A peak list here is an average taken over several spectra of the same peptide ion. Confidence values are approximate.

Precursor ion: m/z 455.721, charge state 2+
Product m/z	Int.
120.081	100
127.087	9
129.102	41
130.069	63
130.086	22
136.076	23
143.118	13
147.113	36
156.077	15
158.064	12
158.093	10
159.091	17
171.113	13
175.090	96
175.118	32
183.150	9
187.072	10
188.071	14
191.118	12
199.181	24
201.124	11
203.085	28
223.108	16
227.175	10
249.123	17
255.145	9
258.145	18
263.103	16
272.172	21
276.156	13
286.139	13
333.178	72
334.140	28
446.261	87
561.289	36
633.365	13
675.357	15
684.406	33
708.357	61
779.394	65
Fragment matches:
m/z 147.113: y_1 +K
m/z 276.156: y_2 +E
m/z 333.178: y_3 +G
m/z 446.261: y_4 +L
m/z 561.289: y_5 +D
m/z 708.357: y_6 +F
m/z 779.394: y_7 +A
m/z 203.085: b_2 +MA
m/z 129.102: y_1-H2O
m/z 130.086: y_1-NH3
m/z 258.145: y_2-H2O
m/z 175.090: a_2
m/z 143.118: int. LG-CO
m/z 171.113: int. LG
m/z 187.072: int. GE
m/z 263.103: int. FD
m/z 286.139: int. DLG
m/z 334.140: int. AFD
m/z 120.081: immonium F
Putative IDs: {"MAFDLGEK": 0.99}
Molecular formula: C40H63N9O13S | Calculated mass: 909.4266 Da | Bond coverage: 7 of 7 | Residues the ladder does not order: none

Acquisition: Biological source: Escherichia coli. Dissociation method: HCD.